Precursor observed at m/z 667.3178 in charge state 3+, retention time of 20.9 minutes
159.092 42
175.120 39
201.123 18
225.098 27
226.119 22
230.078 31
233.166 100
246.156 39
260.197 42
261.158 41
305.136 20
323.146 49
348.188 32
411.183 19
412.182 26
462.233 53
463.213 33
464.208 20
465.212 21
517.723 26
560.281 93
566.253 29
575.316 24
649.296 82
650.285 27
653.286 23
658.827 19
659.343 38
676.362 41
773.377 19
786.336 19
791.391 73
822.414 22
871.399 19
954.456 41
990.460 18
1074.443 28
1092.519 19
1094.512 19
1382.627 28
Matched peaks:
348.188  y3 +SNK
462.233  y4 +N
575.316  y5 +I
676.362  y6 +T
791.391  y7 +D
954.456  y8 +Y
1382.627  y12
261.158  b2 +LF
659.343  y6-NH3
773.377  y7-H2O
233.166  a2
Rank 1: LFNDKGENQYDTINSNK
Conf.: 0.99
Elemental formula: C85H130N24O32; Theoretical neutral mass: 1998.9283 Da; Error: +1.6 ppm; Matched intensity: 35%; Bond coverage: 8 of 16; Neutral mass: 1998.932 Da

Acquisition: Sample conditions: organism: Plasmodium falciparum; strain: NF54; extract: streptavidin pull-down of biotinylated proteins; method: nanoLC-MS/MS Orbitrap Exploris 480 DDA positive mode. Proteolysis: trypsin. The method of fragmentation was HCD.